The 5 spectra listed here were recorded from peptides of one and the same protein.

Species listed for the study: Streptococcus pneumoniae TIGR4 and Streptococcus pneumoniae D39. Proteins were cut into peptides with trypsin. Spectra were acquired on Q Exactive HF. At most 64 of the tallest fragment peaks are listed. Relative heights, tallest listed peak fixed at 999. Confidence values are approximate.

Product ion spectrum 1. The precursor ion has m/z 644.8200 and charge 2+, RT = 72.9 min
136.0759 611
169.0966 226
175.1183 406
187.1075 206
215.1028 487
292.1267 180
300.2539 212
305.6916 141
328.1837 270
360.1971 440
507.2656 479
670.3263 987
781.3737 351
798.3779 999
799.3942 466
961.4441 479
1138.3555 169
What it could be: {"VDLYQYFGQR": 0.99}
Peak annotations: 798.3779 is y6, 670.3263 is y5, 136.0759 is Y immonium, 215.1028 is b2, 507.2656 is y4, 961.4441 is y7, 360.1971 is y3, 175.1183 is y1, 328.1837 is b3, 187.1075 is a2, 292.1267 is YQ internal

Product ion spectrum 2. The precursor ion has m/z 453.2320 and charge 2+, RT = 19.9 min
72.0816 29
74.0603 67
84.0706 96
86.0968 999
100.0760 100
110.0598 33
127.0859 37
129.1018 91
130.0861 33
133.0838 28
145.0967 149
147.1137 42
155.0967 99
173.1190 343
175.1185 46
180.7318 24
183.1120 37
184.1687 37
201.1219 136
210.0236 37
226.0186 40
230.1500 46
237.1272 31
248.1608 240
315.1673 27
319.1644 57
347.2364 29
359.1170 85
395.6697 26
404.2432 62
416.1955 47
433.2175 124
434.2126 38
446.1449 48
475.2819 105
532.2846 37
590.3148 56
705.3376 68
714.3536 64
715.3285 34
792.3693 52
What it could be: {"LSDDAGVTK": 0.99}
Peak annotations: 86.0968 is L/I immonium, 248.1608 is y2, 201.1219 is b2, 475.2819 is y5, 129.1018 is y1-H2O, 359.1170 is DDAG internal, 705.3376 is y7, 74.0603 is T immonium, 404.2432 is y4, 590.3148 is y6, 792.3693 is y8, 230.1500 is y2-H2O, 147.1137 is y1, 183.1120 is b2-H2O, 130.0861 is y1-NH3, 72.0816 is V immonium

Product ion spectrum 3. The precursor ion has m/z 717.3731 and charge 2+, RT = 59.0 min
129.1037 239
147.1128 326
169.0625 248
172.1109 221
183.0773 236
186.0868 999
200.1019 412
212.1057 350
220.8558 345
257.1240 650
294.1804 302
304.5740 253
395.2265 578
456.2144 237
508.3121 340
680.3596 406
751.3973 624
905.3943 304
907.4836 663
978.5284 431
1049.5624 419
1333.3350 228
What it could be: {"ANAQAAGVAGDITFK": 0.99}
Peak annotations: 186.0868 is b2, 907.4836 is y9, 257.1240 is b3, 751.3973 is y7, 395.2265 is y3, 978.5284 is y10, 1049.5624 is y11, 200.1019 is AQ internal, 680.3596 is y6, 508.3121 is y4, 147.1128 is y1, 294.1804 is y2, 169.0625 is b2-NH3, 129.1037 is y1-H2O, 456.2144 is b5

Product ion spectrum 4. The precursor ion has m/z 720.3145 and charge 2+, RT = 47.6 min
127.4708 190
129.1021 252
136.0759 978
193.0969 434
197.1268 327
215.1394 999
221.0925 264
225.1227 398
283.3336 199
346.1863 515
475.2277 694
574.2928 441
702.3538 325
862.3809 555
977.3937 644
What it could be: {"ELGYDC[+57.0215]QVENGR": 0.99}
Peak annotations: 215.1394 is a2, 136.0759 is Y immonium, 475.2277 is y4, 977.3937 is y8, 862.3809 is y7, 346.1863 is y3, 574.2928 is y5, 193.0969 is GY-CO internal, 225.1227 is b2-H2O, 702.3538 is y6, 221.0925 is GY internal

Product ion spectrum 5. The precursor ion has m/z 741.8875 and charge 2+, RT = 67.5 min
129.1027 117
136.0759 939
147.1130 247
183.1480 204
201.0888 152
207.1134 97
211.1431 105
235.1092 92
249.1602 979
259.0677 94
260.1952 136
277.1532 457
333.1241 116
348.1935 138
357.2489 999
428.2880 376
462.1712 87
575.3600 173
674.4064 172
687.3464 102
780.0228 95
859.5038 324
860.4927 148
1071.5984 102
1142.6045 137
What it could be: {"LYAEM[+15.9949]GQVFAPLK": 0.95}
Peak annotations: 357.2489 is y3, 249.1602 is a2, 136.0759 is Y immonium, 277.1532 is b2, 428.2880 is y4, 859.5038 is y8, 147.1130 is y1, 183.1480 is PL-CO internal, 575.3600 is y5, 201.0888 is AE internal, 348.1935 is b3, 260.1952 is y2, 129.1027 is y1-H2O, 333.1241 is M[+15.9949]GQ internal, 211.1431 is PL internal, 207.1134 is YA-CO internal, 235.1092 is YA internal

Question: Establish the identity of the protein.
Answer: RNA methylase family protein UPF0020, putative (SPD_0341, A0A0H2ZS09, Streptococcus pneumoniae).

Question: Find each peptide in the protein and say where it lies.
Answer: ELGYDCQVENGR (25-36), ANAQAAGVAGDITFK (274-288), LSDDAGVTK (314-322), LYAEMGQVFAPLK (323-335), VDLYQYFGQR (369-378).

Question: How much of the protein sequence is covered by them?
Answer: Coverage by residue: 59 of 385 (15%).